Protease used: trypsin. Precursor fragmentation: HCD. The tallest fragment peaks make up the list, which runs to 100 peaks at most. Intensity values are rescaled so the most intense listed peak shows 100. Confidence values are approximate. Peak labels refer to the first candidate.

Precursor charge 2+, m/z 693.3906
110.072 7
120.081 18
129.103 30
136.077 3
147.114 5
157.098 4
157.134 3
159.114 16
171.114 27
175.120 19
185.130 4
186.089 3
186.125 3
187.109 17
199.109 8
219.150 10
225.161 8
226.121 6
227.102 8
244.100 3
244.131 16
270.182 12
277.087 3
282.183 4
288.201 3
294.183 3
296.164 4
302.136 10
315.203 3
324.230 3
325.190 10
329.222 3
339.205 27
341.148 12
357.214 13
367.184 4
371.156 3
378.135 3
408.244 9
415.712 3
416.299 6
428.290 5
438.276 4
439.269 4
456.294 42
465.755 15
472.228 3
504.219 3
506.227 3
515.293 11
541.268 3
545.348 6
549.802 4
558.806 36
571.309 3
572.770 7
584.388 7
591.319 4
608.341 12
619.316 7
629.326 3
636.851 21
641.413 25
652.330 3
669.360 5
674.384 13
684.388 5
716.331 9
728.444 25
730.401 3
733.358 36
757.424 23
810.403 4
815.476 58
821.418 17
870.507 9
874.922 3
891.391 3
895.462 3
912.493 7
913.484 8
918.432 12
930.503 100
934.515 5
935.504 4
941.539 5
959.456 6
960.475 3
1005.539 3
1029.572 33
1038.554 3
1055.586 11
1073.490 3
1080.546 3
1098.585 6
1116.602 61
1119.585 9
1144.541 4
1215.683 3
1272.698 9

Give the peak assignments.
int GV-CO 129.10; int GV 157.10; int AL-CO 157.13; int VS-CO 159.11; b2 171.11; y1 175.12; int AL 185.13; int GK 186.13; int VS 187.11; int GVS-H2O 226.12; int GVS 244.13; b3 270.18; int PAL 282.18; y2 288.20; int SVD 302.14; a4 329.22; b4-H2O 339.21; b4 357.21; y8^2+ 408.24; b5-H2O 438.28; y4-NH3 439.27; y4 456.29; b10^2+ 465.76; y10^2+ 515.29; b12^2+ 549.80; y11^2+ 558.81; b6 571.31; y5 584.39; y12^2+ 608.34; y13^2+ 636.85; y6 641.41; precursor-H2O^2+ 684.39; y7 728.44; y8 815.48; b10-H2O 912.49; y9-NH3 913.48; b10 930.50; y10 1029.57; b12 1098.59; y11 1116.60; y12 1215.68; y13 1272.70

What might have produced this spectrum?
IGVSVDSSGKPALR 0.99

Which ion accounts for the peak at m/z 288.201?
The ion observed at m/z 288.201 is y2. It represents the last 2 residues (LR), charge 1+.

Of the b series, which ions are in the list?
b2, b3, b4, b6, b10 and b12.